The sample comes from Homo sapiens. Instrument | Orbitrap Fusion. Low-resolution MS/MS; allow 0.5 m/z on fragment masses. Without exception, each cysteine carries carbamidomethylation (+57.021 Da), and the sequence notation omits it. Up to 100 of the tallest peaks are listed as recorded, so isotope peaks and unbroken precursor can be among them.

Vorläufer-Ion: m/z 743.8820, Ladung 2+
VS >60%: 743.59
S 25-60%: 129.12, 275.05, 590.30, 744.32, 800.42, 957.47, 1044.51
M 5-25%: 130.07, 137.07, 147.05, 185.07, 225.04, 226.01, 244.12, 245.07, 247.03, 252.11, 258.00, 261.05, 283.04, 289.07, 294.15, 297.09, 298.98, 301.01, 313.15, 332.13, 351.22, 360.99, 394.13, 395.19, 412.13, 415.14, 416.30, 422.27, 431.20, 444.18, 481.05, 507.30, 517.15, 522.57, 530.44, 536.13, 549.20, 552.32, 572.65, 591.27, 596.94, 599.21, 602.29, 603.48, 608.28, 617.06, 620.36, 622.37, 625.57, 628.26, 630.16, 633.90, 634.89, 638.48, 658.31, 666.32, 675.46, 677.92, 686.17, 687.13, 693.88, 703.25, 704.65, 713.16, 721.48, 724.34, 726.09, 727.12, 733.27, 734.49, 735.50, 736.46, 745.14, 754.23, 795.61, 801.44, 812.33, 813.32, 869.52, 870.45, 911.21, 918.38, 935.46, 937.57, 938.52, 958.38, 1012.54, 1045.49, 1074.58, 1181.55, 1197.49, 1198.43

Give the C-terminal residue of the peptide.
Residue: arginine (R).

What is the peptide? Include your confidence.
AFSHSSHLIGHQR[Label:13C(6)15N(4)]
Confidence: 0.99

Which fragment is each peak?
185.07 → y1
313.15 → y2
415.14 → a4
507.30 → y4
599.21 → b6-18
602.29 → y5-18
620.36 → y5
733.27 → y6
754.23 → b7
870.45 → y7
957.47 → y8
958.38 → y8 isotope
1044.51 → y9
1045.49 → y9 isotope
1181.55 → y10

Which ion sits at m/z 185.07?
You are looking at y1 at m/z 185.07, which corresponds to the last residue (R), charge 1+.

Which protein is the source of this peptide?
Zinc finger protein with KRAB and SCAN domains 8 (ZKSCAN8, Q15776), residues 442 to 454.

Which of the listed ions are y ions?
y1, y2, y4, y5, y6, y7, y8, y9 and y10.

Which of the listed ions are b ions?
b7.